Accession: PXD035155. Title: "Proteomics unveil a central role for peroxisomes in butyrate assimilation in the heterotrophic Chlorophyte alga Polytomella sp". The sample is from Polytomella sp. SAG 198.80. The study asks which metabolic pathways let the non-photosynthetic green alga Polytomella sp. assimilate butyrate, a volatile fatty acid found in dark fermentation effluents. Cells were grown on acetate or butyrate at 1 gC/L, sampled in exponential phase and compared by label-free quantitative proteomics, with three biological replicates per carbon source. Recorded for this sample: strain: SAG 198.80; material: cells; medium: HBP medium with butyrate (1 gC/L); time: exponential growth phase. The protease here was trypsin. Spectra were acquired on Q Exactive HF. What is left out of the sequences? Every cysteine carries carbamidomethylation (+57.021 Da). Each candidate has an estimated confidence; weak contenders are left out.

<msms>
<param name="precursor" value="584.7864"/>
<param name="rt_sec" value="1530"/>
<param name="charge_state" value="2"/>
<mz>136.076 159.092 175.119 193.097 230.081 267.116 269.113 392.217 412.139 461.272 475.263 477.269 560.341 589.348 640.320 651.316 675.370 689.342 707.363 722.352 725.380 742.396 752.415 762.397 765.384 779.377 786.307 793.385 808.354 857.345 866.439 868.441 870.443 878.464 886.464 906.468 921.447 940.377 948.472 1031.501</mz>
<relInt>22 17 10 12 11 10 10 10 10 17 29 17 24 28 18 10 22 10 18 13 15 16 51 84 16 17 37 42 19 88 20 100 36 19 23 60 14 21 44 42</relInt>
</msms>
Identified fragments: y5 461.272; y6 560.341; y7 675.370; y8 762.397; y9 948.472; a2 193.097; Imm-Y 136.076; Imm-W 159.092
Leading candidate: GYWSDVGGSIK
How sure: 99%
Mods: none
Mass error: +1.9 ppm
Explained intensity: 22%
Cleavages seen: 5 of 10
From protein: glucose-1-phosphate adenylyltransferase (PPAR00522_LOCUS6179, A0A6U0V060)
Protein positions: 364-374
Precursor neutral mass: 1167.558 Da
Order not fixed by the main ion series: G1-Y2, G7-K11